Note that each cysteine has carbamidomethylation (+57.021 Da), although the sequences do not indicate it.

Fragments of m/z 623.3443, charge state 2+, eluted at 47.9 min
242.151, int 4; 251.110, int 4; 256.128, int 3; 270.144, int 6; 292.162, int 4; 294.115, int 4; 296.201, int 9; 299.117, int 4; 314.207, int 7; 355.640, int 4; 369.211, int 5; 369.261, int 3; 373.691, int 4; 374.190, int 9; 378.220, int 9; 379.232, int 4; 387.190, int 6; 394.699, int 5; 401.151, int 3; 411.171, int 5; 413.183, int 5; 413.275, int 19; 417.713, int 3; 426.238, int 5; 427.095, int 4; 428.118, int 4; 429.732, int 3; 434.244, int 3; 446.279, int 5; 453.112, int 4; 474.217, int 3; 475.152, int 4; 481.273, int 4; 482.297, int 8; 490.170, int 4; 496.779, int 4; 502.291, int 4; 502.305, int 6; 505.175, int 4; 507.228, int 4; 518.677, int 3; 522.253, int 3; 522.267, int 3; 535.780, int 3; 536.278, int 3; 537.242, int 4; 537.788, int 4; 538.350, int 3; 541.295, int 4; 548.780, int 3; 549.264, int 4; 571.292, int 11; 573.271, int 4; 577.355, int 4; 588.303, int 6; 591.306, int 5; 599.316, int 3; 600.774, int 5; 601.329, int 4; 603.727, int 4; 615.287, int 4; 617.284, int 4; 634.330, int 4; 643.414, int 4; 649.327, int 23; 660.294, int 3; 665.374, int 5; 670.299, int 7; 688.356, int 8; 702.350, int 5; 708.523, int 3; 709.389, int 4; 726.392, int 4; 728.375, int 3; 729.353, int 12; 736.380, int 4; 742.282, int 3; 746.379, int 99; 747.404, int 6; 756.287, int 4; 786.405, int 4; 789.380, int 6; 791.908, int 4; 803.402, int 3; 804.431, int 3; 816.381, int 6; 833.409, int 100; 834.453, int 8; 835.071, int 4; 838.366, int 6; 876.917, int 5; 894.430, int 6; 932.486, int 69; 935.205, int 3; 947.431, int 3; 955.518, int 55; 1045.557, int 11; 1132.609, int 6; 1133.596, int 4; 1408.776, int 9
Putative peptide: ISIVSPQSGTTR
Probability: 99%
Mods: none
Elemental formula: C52H92N16O19
Precursor mass error: +1.3 ppm
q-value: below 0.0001
Organism: Schizosaccharomyces pombe
Assignments: b3-H2O at 296.201 | b3 at 314.207 | y7++ at 373.691 | b4 at 413.275 | y4 at 434.244 | b5-H2O at 482.297 | y6 at 649.327 | y7-H2O at 728.375 | y7-NH3 at 729.353 | y7 at 746.379 | y8-NH3 at 816.381 | y8 at 833.409 | y9 at 932.486 | y10 at 1045.557 | y11 at 1132.609

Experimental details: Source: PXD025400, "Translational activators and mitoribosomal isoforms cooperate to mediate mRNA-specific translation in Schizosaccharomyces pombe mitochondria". The sample comes from Schizosaccharomyces pombe 927. The study identifies translational activators (Cbp7, Cbp8) and partners controlling Cytb and Cox1 synthesis in fission yeast mitochondria. cMyc-tagged Cbp7, Mrh5 and Ppr4 were immunoprecipitated from mitochondrial extracts, with an untagged wild type as control, and co-purifying proteins were identified by LC-MS/MS. The sample: material: mitochondria; extract: anti-cMyc immunoprecipitate. Digest: trypsin. Spectra from timsTOF Pro.